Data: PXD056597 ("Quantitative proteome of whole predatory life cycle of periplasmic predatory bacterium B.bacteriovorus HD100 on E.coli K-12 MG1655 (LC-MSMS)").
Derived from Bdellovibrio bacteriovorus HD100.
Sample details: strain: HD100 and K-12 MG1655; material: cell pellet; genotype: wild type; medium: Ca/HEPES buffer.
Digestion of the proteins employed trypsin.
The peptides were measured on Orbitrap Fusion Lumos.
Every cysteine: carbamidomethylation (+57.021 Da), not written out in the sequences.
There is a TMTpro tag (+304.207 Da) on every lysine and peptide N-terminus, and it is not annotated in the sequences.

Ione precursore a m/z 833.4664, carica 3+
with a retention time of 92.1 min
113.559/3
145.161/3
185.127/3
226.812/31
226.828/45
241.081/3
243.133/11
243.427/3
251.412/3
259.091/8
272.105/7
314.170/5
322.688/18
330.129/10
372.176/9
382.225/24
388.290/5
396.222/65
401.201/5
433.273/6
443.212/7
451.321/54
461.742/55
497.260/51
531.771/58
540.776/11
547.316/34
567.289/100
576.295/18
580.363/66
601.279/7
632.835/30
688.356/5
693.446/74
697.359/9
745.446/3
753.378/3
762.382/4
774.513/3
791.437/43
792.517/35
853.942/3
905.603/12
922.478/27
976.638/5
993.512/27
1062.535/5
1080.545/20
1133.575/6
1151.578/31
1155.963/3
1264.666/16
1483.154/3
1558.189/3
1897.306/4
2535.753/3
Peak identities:
- int(AI), 185.127
- int(EE-H2O), 241.081
- int(IE), 243.133
- int(EE), 259.091
- int(AIE), 314.170
- int(EEA), 330.129
- int(IEE), 372.176
- int(SAIE), 401.201
- b1, 433.273
- int(AIEE), 443.212
- y1, 451.321
- b2, 547.316
- y2, 580.363
- y3, 693.446
- b4, 791.437
- y4, 792.517
- y5, 905.603
- b5, 922.478
- y6, 976.638
- b6, 993.512
- b7-H2O, 1062.535
- b7, 1080.545
- b8-H2O, 1133.575
- b8, 1151.578
- b9, 1264.666
Candidates:
1) QNPFMASAIEEALVLEK | firm, 99%
Modified residues: only the fixed ones
Intensity explained: 47%
Cleavages seen: 14 of 16
Observed mass: 2497.377 Da
Residues the ladder does not order: P3-F4